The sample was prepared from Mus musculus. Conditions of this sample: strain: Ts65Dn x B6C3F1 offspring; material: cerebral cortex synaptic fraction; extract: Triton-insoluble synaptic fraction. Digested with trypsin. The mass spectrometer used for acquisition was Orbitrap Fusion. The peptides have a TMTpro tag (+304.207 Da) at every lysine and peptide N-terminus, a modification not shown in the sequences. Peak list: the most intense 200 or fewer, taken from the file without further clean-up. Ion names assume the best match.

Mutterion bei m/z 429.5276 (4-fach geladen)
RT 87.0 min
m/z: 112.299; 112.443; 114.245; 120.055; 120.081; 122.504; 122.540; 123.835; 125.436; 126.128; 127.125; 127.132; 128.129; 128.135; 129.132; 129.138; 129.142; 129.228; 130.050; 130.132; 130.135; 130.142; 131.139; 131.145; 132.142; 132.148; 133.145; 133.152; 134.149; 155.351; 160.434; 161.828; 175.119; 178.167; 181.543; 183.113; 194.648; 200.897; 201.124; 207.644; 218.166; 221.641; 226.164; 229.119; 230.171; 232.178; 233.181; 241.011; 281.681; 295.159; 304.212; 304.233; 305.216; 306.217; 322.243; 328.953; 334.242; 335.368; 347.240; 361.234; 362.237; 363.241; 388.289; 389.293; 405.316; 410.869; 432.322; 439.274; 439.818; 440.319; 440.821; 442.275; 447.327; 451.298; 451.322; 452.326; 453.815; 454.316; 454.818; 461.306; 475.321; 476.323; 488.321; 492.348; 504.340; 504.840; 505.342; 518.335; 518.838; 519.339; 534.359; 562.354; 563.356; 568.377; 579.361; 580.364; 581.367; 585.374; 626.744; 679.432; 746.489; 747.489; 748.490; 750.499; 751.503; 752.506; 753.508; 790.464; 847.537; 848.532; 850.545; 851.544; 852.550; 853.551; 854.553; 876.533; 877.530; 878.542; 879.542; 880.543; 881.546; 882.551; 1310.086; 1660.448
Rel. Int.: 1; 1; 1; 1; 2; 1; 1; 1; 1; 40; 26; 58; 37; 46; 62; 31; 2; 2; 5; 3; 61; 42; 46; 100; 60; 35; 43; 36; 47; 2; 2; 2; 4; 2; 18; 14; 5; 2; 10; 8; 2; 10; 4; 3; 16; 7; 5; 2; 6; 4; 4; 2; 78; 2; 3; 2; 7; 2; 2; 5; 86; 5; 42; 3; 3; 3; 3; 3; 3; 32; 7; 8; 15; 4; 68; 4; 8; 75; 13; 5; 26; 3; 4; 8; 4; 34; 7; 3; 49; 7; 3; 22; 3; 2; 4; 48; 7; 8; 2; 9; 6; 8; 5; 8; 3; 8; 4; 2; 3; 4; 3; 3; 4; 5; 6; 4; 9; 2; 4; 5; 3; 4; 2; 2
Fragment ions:
126.128 → tag reporter
127.125 → tag reporter
127.132 → tag reporter
128.129 → tag reporter
128.135 → tag reporter
129.132 → tag reporter
129.138 → tag reporter
129.142 → tag reporter
130.132 → tag reporter
130.135 → tag reporter
130.142 → tag reporter
131.139 → tag reporter
131.145 → tag reporter
132.142 → tag reporter
132.148 → tag reporter
133.145 → tag reporter
133.152 → tag reporter
134.149 → tag reporter
201.124 → int(EV-CO)
226.164 → y1^2
229.119 → int(EV)
281.681 → y2-H2O^2
305.216 → tag ion
306.217 → tag ion+i
334.242 → a1
362.237 → b1
363.241 → b1+i
447.327 → a2
451.322 → y1
452.326 → y1+i
454.316 → b3^2
454.818 → b3^2+i
475.321 → b2
476.323 → b2+i
518.838 → b4^2
519.339 → b4^2+i
562.354 → y2-H2O
563.356 → y2-H2O+i
568.377 → b5^2
580.364 → y2
581.367 → y2+i
679.432 → y3
790.464 → y4-H2O
Top candidate: GLKEVEK (99%)
Elemental formula: C59[13C]21H138N12[15N]6O21; Precursor mass error: +0.1 ppm; Cleavages seen: 6 of 6; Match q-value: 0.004; Source protein: Creatine kinase U-type, mitochondrial (Ckmt1, P30275); Location: 290-296; Species: Mus musculus; Precursor neutral mass: 1714.081 Da